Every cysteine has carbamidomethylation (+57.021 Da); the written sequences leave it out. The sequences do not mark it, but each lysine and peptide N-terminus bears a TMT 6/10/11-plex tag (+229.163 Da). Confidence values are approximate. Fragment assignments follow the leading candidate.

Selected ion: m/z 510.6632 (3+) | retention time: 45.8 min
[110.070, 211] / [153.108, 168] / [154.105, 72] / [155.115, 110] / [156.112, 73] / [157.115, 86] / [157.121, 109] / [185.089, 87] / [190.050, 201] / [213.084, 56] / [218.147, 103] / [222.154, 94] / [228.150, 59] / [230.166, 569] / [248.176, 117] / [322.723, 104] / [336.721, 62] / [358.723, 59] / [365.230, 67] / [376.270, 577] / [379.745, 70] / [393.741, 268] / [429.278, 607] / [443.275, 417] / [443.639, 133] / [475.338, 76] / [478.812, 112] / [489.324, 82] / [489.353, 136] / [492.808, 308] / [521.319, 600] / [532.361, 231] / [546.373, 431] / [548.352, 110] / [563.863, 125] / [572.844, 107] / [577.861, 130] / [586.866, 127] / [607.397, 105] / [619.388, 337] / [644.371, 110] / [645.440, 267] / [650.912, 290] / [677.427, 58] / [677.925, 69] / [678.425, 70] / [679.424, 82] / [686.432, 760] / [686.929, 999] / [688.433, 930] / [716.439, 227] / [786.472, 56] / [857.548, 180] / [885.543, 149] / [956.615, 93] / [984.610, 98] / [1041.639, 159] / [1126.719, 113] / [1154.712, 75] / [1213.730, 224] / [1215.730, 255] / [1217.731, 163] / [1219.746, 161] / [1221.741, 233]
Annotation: 230.166 cleaved tag, 322.723 b_2++, 376.270 y_1, 443.275 b_5++, 489.353 y_2, 492.808 b_6++, 521.319 b_7++, 546.373 y_3, 577.861 b_8++, 645.440 y_4, 857.548 a_5, 885.543 b_5, 956.615 a_6, 984.610 b_6, 1041.639 b_7, 1126.719 a_8, 1154.712 b_8
Call: KGAP[Oxidation]GVGIK - tentative
Precursor neutral mass: 1528.968 Da

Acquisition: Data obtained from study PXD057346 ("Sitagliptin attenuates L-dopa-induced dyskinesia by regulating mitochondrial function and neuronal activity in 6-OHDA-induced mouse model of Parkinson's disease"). Biological source: Mus musculus. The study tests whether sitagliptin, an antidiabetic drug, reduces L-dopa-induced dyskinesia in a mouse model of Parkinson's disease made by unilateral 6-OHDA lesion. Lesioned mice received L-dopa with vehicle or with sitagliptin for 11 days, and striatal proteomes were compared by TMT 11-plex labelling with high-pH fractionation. Sample details: run type: fraction series; material: striatum; mixed conditions: vehicle + L-dopa and sitagliptin + L-dopa; fraction: fraction 01. Digestion protease: trypsin. Instrument and fragmentation method: Orbitrap Exploris 240, HCD.